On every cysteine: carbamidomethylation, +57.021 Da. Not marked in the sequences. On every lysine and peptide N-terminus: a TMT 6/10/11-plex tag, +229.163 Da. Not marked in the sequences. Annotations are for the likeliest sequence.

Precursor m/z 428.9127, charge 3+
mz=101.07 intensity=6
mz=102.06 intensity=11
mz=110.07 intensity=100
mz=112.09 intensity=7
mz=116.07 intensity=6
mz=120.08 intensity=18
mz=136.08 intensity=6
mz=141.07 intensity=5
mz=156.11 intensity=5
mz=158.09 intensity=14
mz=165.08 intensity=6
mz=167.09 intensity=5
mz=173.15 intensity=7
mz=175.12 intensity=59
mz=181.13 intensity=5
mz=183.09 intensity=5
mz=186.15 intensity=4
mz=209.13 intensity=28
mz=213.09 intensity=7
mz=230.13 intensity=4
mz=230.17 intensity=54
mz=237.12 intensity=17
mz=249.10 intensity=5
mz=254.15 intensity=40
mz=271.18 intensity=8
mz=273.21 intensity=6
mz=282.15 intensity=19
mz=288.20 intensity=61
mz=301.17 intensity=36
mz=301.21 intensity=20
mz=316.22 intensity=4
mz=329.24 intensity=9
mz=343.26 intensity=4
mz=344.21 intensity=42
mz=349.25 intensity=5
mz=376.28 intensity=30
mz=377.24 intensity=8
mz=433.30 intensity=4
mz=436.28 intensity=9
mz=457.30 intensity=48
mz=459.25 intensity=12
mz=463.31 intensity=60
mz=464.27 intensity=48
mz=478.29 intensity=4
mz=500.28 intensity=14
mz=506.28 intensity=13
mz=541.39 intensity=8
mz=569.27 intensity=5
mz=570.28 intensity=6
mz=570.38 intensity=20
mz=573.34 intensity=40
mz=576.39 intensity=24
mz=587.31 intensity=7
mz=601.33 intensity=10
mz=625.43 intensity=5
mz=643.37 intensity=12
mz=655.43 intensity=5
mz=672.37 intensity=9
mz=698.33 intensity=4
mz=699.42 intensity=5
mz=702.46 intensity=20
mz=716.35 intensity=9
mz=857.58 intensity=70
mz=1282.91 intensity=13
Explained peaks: 175.12 is y1 +R | 288.20 is y2 +L | 500.28 is y4 +PD | 301.21 is b1 +A | 464.27 is b2 +Y | 601.33 is b3 +H | 301.17 is b3^2+ | 672.37 is b4 +A | 158.09 is y1-NH3 | 271.18 is y2-NH3 | 273.21 is a1 | 436.28 is a2 | 573.34 is a3 | 110.07 is H immonium | 112.09 is R-NH3 immonium | 136.08 is Y immonium | 230.17 is intact tag
Rank 1: AYHALPDLR (99%)
Formula: C56[13C]4H94N15[15N]O15
Theoretical neutral mass: 1283.7189 Da
Protein match: DNA polymerase I (polA, Q0K851)
Residues: 20-28
Measured neutral mass: 1283.716 Da
Residues the ladder does not order: P6-D7

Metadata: The specimen is from Cupriavidus necator H16. Sample conditions: strain: H16; material: cells. Protease for the digest: trypsin. Tandem mass spectra were obtained on Q Exactive. These are deconvoluted peaks, so an ion of higher charge, the precursor included, can appear at its 1+ m/z.